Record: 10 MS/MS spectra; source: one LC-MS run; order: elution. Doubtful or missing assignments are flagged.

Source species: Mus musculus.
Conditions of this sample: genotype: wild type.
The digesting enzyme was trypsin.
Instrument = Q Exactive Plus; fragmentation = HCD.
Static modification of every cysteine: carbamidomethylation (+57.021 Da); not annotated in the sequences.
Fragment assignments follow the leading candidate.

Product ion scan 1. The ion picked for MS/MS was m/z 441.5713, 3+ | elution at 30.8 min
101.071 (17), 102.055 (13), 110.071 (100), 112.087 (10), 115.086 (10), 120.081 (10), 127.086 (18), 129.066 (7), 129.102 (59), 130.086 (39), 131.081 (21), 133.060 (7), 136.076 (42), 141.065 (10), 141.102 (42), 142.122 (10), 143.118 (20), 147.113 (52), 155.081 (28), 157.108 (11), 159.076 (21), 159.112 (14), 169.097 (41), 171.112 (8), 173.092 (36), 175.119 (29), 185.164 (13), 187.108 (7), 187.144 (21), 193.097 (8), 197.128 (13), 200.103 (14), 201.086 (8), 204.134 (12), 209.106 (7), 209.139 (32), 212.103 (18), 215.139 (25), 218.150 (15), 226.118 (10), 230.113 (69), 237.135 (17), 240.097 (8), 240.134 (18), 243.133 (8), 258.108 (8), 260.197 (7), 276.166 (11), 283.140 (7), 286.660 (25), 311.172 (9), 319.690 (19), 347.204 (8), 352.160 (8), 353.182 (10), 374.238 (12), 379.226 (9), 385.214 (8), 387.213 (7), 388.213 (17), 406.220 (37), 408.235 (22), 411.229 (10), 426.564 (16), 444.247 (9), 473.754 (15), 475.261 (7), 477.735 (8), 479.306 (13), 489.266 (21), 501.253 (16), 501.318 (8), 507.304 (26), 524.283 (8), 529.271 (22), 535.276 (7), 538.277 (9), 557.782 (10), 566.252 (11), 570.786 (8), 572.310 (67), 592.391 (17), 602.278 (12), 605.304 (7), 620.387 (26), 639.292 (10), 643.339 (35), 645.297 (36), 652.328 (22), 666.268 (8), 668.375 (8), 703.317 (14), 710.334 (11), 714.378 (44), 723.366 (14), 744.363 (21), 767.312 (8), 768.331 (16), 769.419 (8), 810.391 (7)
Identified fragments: no assignments
Ranking: unidentified

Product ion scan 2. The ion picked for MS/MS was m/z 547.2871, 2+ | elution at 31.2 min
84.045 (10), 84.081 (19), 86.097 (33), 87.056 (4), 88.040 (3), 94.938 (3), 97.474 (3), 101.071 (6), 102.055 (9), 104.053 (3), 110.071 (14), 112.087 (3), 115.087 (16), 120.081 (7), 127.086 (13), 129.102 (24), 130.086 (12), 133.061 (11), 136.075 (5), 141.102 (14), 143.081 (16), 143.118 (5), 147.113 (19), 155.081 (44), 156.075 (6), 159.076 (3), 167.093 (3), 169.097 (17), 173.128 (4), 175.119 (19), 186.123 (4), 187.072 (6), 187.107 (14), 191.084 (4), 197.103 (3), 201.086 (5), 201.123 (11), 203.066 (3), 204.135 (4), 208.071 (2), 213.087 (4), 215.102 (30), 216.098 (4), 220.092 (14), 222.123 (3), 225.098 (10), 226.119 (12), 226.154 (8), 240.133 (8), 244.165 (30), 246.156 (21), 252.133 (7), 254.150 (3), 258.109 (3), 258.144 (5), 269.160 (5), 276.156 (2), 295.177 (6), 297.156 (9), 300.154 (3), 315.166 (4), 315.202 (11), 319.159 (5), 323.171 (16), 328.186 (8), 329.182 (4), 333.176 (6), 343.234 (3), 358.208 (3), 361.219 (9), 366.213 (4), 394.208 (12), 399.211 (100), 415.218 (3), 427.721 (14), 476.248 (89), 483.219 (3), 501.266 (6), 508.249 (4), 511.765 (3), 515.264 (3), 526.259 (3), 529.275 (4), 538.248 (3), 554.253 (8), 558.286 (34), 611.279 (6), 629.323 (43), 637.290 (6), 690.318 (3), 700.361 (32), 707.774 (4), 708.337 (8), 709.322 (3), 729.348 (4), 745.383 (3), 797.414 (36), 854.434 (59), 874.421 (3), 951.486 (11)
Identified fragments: 147.11 (y1) | 244.17 (y2) | 315.20 (y3) | 501.27 (y5) | 558.29 (y6) | 629.32 (y7) | 315.17 (y7++) | 700.36 (y8) | 797.41 (y9) | 399.21 (y9++) | 854.43 (y10) | 427.72 (y10++) | 951.49 (y11) | 476.25 (y11++) | 511.77 (y12++) | 143.08 (b2) | 240.13 (b3) | 297.16 (b4) | 394.21 (b5) | 129.10 (y1-H2O) | 130.09 (y1-NH3) | 226.15 (y2-H2O) | 222.12 (b3-H2O) | 115.09 (a2) | 269.16 (a4) | 366.21 (a5) | 127.09 (int(PG-CO)) | 141.10 (int(AP-CO)) | 155.08 (int(PG)) | 159.08 (int(GE-CO)) | 169.10 (int(AP)) | 187.07 (int(GE)) | 201.09 (int(EA)) | 226.12 (int(APG)) | 252.13 (int(PGP)) | 258.11 (int(GEA)) | 323.17 (int(APGP)) | 483.22 (int(PAAGGE)) | 84.05 (imm(E-H2O)) | 84.08 (imm(K-NH3)) | 102.06 (imm(E))
Ranking:
* AAPGPAAGGEAPK (99%)
Calculated mass: 1092.5564 Da
Precursor error: +3.0 ppm
Bonds covered: 11 of 12

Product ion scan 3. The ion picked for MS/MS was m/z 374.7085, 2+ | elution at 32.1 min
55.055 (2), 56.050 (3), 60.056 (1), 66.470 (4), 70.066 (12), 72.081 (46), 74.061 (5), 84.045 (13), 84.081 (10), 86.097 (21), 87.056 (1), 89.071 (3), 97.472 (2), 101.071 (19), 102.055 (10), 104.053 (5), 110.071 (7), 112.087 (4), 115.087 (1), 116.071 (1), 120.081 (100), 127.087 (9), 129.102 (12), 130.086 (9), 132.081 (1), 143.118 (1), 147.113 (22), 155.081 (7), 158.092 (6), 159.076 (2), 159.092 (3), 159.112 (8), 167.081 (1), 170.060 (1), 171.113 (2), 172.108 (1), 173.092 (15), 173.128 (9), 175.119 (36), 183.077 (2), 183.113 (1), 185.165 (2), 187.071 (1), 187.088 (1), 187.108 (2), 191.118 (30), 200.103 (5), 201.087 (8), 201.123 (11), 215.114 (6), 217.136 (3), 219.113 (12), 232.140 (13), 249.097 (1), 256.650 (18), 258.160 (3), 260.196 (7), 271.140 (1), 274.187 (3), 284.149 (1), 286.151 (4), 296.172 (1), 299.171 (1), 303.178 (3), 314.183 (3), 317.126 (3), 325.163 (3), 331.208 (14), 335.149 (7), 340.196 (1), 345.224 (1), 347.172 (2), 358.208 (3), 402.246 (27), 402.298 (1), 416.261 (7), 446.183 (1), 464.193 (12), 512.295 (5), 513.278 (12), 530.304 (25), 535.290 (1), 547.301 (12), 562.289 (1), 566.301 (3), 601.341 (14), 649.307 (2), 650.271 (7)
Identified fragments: 175.12 (y1) | 232.14 (y2) | 331.21 (y3) | 402.25 (y4) | 530.30 (y5) | 601.34 (y6) | 219.11 (b2) | 347.17 (b3) | 158.09 (y1-NH3) | 215.11 (y2-NH3) | 314.18 (y3-NH3) | 513.28 (y5-NH3) | 191.12 (a2) | 143.12 (int(AV-CO)) | 171.11 (int(AV)) | 172.11 (int(AQ-CO)) | 200.10 (int(AQ)) | 271.14 (int(AQA)) | 299.17 (int(QAV)) | 72.08 (imm(V)) | 84.05 (imm(Q-NH3)) | 101.07 (imm(Q)) | 112.09 (imm(R-NH3)) | 120.08 (imm(F))
Ranking:
* FAQAVGR (99%)
Calculated mass: 747.4028 Da
Precursor error: -0.4 ppm
Bonds covered: 6 of 6

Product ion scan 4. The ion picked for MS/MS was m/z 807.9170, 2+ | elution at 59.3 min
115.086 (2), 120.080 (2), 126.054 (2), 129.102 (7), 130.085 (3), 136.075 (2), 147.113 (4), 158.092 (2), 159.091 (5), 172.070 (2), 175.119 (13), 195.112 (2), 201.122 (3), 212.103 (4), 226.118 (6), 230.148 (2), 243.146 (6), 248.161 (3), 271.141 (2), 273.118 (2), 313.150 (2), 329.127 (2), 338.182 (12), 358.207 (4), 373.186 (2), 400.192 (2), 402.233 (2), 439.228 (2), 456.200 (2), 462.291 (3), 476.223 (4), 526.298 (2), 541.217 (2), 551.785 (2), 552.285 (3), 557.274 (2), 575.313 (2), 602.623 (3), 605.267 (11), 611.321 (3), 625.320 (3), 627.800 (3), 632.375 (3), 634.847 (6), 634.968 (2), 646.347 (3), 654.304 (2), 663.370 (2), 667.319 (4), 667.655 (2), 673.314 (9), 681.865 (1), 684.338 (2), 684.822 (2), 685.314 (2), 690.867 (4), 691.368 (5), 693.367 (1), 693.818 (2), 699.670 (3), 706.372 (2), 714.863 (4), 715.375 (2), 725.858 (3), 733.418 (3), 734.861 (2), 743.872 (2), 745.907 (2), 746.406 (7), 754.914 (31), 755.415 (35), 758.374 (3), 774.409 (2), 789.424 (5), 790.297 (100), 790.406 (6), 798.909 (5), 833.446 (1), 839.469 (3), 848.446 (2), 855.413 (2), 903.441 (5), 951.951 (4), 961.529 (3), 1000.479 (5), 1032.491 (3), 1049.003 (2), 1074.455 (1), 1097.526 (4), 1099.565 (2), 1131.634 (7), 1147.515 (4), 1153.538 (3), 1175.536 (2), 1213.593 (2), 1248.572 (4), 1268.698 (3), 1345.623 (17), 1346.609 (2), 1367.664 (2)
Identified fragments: 147.11 (y1) | 248.16 (y2) | 462.29 (y4) | 733.42 (y6) | 848.45 (y7) | 961.53 (y8) | 1131.63 (y10) | 1268.70 (y11) | 634.85 (y11++) | 714.86 (y12++) | 758.37 (y13++) | 541.22 (b5) | 654.30 (b6) | 1153.54 (b10) | 627.80 (b11++) | 1367.66 (b12) | 684.34 (b12++) | 734.86 (b13++) | 129.10 (y1-H2O) | 130.09 (y1-NH3) | 230.15 (y2-H2O) | 329.13 (b3-H2O) | 725.86 (b13-H2O++) | 798.91 (parent-H2O++)
Ranking:
* VSCHGLLDRDTLTK (90%)
Calculated mass: 1613.8195 Da
Precursor error: -0.1 ppm
Bonds covered: 12 of 13

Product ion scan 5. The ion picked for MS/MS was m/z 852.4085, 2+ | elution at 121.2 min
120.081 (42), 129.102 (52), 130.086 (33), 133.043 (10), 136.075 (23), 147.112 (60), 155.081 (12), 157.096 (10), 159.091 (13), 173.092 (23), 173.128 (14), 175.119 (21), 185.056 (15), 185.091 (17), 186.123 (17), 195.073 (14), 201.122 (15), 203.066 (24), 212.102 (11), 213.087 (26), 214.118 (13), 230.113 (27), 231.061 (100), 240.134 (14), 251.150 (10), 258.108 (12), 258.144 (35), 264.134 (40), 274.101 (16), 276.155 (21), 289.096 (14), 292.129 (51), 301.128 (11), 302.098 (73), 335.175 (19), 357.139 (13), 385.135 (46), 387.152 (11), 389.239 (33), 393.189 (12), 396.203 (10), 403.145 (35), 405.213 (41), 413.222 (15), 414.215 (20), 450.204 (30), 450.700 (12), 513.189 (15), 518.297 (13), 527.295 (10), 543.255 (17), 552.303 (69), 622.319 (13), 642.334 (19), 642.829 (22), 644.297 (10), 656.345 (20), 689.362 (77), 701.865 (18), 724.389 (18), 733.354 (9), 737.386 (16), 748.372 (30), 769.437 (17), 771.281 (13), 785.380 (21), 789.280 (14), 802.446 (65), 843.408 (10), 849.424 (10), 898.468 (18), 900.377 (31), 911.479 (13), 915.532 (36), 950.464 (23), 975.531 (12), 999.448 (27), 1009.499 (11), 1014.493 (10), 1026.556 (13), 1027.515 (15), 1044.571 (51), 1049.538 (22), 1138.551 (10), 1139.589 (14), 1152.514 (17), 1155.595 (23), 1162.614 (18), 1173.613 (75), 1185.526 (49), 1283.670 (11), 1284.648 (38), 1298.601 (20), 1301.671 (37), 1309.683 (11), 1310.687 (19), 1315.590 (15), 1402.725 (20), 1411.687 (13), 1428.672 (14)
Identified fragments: 147.11 (y1) | 276.16 (y2) | 389.24 (y3) | 552.30 (y4) | 689.36 (y5) | 802.45 (y6) | 915.53 (y7) | 1044.57 (y8) | 1173.61 (y9) | 1301.67 (y10) | 1402.73 (y11) | 701.87 (y11++) | 737.39 (y12++) | 231.06 (b2) | 302.10 (b3) | 403.15 (b4) | 1152.51 (b10) | 1315.59 (b11) | 1428.67 (b12) | 129.10 (y1-H2O) | 130.09 (y1-NH3) | 258.14 (y2-H2O) | 1026.56 (y8-H2O) | 1155.60 (y9-H2O) | 1283.67 (y10-H2O) | 1284.65 (y10-NH3) | 642.33 (y10-H2O++) | 642.83 (y10-NH3++) | 385.14 (b4-H2O) | 513.19 (b5-H2O) | 771.28 (b7-H2O) | 203.07 (a2) | 274.10 (a3) | 843.41 (parent-H2O++) | 155.08 (int(AT-H2O)) | 173.09 (int(AT)) | 212.10 (int(TQ-H2O)) | 230.11 (int(TQ)) | 251.15 (int(LH)) | 258.11 (int(QE)) | 301.13 (int(HY)) | 387.15 (int(QEE)) | 414.22 (int(LHY)) | 527.30 (int(ILHY)) | 543.26 (int(HYLE)) | 136.08 (imm(Y))
Ranking:
* DN[+0.9840]ATQEEILHYLEK (98%)
Calculated mass: 1702.8050 Da
Precursor error: -1.5 ppm
Bonds covered: 12 of 13

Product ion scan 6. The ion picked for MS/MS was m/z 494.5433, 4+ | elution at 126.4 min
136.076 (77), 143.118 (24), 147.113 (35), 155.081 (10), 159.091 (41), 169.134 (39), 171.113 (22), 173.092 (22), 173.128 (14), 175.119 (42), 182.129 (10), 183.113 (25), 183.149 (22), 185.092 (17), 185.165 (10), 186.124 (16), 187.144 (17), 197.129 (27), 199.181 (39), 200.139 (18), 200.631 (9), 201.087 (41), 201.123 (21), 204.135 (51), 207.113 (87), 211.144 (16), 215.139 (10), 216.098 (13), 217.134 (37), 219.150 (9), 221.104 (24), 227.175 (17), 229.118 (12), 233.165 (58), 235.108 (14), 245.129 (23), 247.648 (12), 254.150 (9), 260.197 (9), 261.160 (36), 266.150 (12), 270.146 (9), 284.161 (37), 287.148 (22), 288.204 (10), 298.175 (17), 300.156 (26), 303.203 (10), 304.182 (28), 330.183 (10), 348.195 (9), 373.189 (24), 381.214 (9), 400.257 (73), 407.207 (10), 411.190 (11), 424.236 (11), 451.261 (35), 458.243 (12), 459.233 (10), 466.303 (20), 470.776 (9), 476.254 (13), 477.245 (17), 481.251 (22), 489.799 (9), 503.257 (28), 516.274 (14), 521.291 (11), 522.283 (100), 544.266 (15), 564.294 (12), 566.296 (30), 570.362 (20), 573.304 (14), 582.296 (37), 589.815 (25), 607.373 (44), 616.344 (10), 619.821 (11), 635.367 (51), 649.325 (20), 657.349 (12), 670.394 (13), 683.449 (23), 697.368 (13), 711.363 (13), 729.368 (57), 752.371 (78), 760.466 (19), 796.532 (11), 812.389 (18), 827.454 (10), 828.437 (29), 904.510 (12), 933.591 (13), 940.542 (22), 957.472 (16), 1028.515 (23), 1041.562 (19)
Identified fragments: 147.11 (y1) | 204.14 (y2) | 303.20 (y3) | 400.26 (y4) | 200.63 (y4++) | 570.36 (y6) | 683.45 (y7) | 796.53 (y8) | 933.59 (y9) | 670.39 (y13++) | 304.18 (b2) | 522.28 (b4) | 635.37 (b5) | 904.51 (b8) | 1041.56 (b9) | 521.29 (b9++) | 589.82 (b10++) | 186.12 (y2-H2O) | 287.15 (b2-NH3) | 607.37 (a5) | 254.15 (int(PVG)) | 270.15 (int(PTA)) | 407.21 (int(PTAH)) | 544.27 (int(PTAHH)) | 657.35 (int(PTAHHI))
Ranking:
* FRFALPTAHHILGLPVGK as its M+1 isotope (99%)
Calculated mass: 1973.1363 Da
Bonds covered: 12 of 17

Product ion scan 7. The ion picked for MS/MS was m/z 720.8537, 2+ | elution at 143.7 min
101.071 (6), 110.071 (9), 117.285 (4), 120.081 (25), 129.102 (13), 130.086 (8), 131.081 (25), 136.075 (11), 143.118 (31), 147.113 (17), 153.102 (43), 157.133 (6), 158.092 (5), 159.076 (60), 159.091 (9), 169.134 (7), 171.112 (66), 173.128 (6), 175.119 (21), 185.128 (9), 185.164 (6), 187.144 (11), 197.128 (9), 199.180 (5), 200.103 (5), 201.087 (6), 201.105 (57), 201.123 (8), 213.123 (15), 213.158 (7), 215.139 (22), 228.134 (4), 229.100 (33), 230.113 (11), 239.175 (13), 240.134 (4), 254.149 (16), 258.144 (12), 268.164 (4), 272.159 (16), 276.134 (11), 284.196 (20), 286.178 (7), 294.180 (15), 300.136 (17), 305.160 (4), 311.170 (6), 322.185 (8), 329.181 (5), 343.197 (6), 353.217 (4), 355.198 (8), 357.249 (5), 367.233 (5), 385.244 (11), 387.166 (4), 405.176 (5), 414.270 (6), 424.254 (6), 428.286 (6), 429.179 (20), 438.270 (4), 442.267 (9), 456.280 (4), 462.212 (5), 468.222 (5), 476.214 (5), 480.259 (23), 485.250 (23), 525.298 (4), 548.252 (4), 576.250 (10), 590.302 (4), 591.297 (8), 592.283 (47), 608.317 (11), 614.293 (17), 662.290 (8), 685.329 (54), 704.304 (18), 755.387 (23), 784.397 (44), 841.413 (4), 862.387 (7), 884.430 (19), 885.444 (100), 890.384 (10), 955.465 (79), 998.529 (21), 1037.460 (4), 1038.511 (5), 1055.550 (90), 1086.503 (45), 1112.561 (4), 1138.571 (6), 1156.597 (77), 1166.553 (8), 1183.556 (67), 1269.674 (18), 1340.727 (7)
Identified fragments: 147.11 (y1) | 294.18 (y2) | 480.26 (y3) | 608.32 (y4) | 755.39 (y5) | 884.43 (y6) | 955.47 (y7) | 1086.50 (y8) | 1183.56 (y9) | 592.28 (y9++) | 159.08 (b2) | 258.14 (b3) | 355.20 (b4) | 129.10 (y1-H2O) | 130.09 (y1-NH3) | 591.30 (y4-NH3) | 240.13 (b3-H2O) | 468.22 (b5-H2O) | 131.08 (a2) | 268.16 (int(AVP)) | 300.14 (int(PMA)) | 387.17 (int(EFQ-H2O)) | 405.18 (int(EFQ)) | 429.18 (int(PMAE)) | 462.21 (int(FQW)) | 476.21 (int(AEFQ)) | 576.25 (int(PMAEF)) | 704.30 (int(PMAEFQ)) | 101.07 (imm(Q)) | 120.08 (imm(F)) | 159.09 (imm(W))
Ranking:
* SAVPMAEFQWFK (99%)
Calculated mass: 1439.6908 Da
Precursor error: +1.4 ppm
Bonds covered: 10 of 11

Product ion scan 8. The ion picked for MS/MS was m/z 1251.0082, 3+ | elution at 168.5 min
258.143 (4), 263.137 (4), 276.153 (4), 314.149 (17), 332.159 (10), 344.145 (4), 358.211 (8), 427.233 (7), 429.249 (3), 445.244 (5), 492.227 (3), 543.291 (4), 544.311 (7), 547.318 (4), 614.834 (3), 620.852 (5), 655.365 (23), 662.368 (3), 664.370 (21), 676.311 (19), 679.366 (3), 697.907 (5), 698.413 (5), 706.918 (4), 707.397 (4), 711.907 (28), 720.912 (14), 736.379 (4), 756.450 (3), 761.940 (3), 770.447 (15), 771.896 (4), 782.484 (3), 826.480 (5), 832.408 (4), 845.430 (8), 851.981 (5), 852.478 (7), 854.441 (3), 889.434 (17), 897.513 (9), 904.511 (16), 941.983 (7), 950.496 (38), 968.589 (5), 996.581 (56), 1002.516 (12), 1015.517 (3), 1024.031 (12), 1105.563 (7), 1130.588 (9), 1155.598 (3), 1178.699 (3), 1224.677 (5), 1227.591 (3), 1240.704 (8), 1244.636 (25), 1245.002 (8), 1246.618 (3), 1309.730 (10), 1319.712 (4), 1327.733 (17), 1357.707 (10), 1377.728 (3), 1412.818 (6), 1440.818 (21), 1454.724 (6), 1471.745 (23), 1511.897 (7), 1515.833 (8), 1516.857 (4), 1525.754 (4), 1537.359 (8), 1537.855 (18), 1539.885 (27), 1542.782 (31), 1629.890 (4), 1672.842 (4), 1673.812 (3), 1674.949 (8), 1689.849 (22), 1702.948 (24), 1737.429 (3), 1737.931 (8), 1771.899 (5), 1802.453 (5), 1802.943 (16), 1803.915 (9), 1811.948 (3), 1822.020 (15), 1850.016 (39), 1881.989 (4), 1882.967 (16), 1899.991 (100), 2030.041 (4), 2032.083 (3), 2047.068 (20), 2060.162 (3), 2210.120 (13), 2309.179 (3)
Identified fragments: 276.15 (y2) | 492.23 (y4) | 676.31 (y6) | 832.41 (y7) | 889.43 (y8) | 1002.52 (y9) | 1130.59 (y10) | 1357.71 (y12) | 1471.75 (y13) | 736.38 (y13++) | 1542.78 (y14) | 771.90 (y14++) | 1689.85 (y15) | 845.43 (y15++) | 1802.94 (y16) | 1899.99 (y17) | 950.50 (y17++) | 2047.07 (y18) | 1024.03 (y18++) | 2210.12 (y19) | 1105.56 (y19++) | 2309.18 (y20) | 782.48 (b8) | 897.51 (b9) | 996.58 (b10) | 547.32 (b11++) | 1240.70 (b12) | 620.85 (b12++) | 1327.73 (b13) | 664.37 (b13++) | 1440.82 (b14) | 720.91 (b14++) | 1539.89 (b15) | 770.45 (b15++) | 1702.95 (b16) | 851.98 (b16++) | 1850.02 (b17) | 2060.16 (b19) | 1537.36 (b28++) | 1737.43 (b32++) | 258.14 (y2-H2O) | 1227.59 (y11-NH3) | 1454.72 (y13-NH3) | 1525.75 (y14-NH3) | 1672.84 (y15-NH3) | 1881.99 (y17-H2O) | 1882.97 (y17-NH3) | 941.98 (y17-NH3++) | 2030.04 (y18-NH3) | 1015.52 (y18-NH3++) | 1309.73 (b13-H2O) | 655.37 (b13-H2O++) | 711.91 (b14-H2O++) | 761.94 (b15-NH3++) | 968.59 (a10) | 1412.82 (a14) | 1511.90 (a15) | 1674.95 (a16) | 1822.02 (a17) | 263.14 (int(VY)) | 314.15 (int(PFS-H2O)) | 332.16 (int(PFS)) | 358.21 (int(FPL)) | 429.25 (int(PLFA)) | 445.24 (int(PFSI)) | 543.29 (int(PLFAN)) | 544.31 (int(PFSIV)) | 852.48 (b16++ iso1) | 1537.86 (b28++ iso1) | 1737.93 (b32++ iso1)
Ranking:
* GLGATLLRDVPFSIVYFPLFANLNQLGRPSSEEK as its M+2 isotope (99%)
Calculated mass: 3747.9988 Da
Bonds covered: 22 of 33

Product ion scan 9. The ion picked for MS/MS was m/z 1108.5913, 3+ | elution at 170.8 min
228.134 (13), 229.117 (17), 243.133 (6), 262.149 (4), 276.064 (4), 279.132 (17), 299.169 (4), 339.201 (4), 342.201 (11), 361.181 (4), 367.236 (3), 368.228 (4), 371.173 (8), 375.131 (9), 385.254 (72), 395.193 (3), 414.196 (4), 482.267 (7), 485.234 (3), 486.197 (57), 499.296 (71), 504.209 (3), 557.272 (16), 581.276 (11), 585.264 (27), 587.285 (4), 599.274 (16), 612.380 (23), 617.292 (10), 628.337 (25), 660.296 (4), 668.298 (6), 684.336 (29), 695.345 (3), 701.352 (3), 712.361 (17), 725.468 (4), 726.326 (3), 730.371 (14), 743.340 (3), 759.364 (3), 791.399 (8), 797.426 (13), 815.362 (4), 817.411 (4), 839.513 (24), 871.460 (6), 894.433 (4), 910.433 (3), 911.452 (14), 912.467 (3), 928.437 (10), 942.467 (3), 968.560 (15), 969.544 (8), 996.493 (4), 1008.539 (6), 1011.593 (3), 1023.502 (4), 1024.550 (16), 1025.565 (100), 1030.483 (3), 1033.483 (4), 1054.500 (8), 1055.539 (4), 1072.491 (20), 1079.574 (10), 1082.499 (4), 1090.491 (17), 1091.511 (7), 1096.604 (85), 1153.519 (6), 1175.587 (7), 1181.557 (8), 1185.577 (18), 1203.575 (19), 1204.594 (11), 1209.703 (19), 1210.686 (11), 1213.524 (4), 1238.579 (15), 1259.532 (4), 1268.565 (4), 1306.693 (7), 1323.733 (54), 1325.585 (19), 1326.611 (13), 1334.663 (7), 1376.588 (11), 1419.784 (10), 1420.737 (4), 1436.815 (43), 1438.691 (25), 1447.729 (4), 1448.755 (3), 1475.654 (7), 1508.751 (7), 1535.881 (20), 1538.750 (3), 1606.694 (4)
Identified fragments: 385.25 (y3) | 499.30 (y4) | 612.38 (y5) | 725.47 (y6) | 839.51 (y7) | 968.56 (y8) | 1025.57 (y9) | 1096.60 (y10) | 1209.70 (y11) | 1323.73 (y12) | 1436.82 (y13) | 1535.88 (y14) | 617.29 (b5) | 730.37 (b6) | 817.41 (b7) | 1033.48 (b9) | 1090.49 (b10) | 1203.58 (b11) | 368.23 (y3-NH3) | 482.27 (y4-NH3) | 1008.54 (y9-NH3) | 1079.57 (y10-NH3) | 1306.69 (y12-NH3) | 1419.78 (y13-NH3) | 599.27 (b5-H2O) | 712.36 (b6-H2O) | 928.44 (b8-H2O) | 1072.49 (b10-H2O) | 1185.58 (b11-H2O) | 1175.59 (a11) | 228.13 (int(IN)) | 243.13 (int(EL)) | 276.06 (int(CD)) | 299.17 (int(NLA)) | 371.17 (int(PLC)) | 375.13 (int(CDV)) | 414.20 (int(GENI)) | 486.20 (int(PLCD)) | 504.21 (int(TWSE)) | 585.26 (int(PLCDV)) | 684.34 (int(PLCDVV))
Ranking:
* ITWSELSESGLPLCDVVINLAGENILNPLR as its M+1 isotope (99%)
Calculated mass: 3321.7279 Da
Bonds covered: 18 of 29

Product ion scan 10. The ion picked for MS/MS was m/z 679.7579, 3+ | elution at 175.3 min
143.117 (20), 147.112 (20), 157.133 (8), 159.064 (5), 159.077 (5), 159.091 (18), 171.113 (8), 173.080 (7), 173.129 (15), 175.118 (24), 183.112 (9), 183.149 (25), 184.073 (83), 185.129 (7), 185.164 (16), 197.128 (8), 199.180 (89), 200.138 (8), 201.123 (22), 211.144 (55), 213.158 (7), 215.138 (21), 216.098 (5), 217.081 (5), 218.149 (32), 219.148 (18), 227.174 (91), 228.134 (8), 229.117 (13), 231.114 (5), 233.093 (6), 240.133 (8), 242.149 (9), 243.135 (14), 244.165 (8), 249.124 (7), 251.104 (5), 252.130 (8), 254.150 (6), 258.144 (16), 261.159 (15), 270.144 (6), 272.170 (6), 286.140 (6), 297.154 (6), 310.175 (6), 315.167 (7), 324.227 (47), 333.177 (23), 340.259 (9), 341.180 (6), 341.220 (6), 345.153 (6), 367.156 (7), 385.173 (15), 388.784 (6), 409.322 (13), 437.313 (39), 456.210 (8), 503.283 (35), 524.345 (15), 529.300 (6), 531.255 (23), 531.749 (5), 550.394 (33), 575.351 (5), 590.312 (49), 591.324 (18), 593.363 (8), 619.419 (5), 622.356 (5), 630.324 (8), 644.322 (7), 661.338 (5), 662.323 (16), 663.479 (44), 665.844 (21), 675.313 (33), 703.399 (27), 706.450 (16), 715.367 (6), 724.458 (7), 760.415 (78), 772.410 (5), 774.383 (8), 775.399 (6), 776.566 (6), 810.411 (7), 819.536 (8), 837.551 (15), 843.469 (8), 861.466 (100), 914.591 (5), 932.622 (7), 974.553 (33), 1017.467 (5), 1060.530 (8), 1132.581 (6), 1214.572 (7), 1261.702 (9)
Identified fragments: 147.11 (y1) | 218.15 (y2) | 333.18 (y3) | 503.28 (y5) | 590.31 (y6) | 703.40 (y7) | 760.42 (y8) | 861.47 (y9) | 974.55 (y10) | 1261.70 (y13) | 227.17 (b2) | 340.26 (b3) | 437.31 (b4) | 550.39 (b5) | 663.48 (b6) | 776.57 (b7) | 200.14 (y2-H2O) | 201.12 (y2-NH3) | 315.17 (y3-H2O) | 622.36 (y13-H2O++) | 932.62 (b9-H2O) | 199.18 (a2) | 143.12 (int(GL-CO)) | 159.08 (int(TG)) | 171.11 (int(GL)) | 183.15 (int(LP-CO)) | 197.13 (int(IT-H2O)) | 211.14 (int(LP)) | 215.14 (int(IT)) | 229.12 (int(LD)) | 240.13 (int(GLS-H2O)) | 258.14 (int(GLS)) | 286.14 (int(GLD)) | 324.23 (int(ILP)) | 524.35 (int(PLIIS))
Ranking:
* LILPLIISSLITGLSGLDAK (99%)
Calculated mass: 2036.2497 Da
Precursor error: +1.1 ppm
Bonds covered: 15 of 19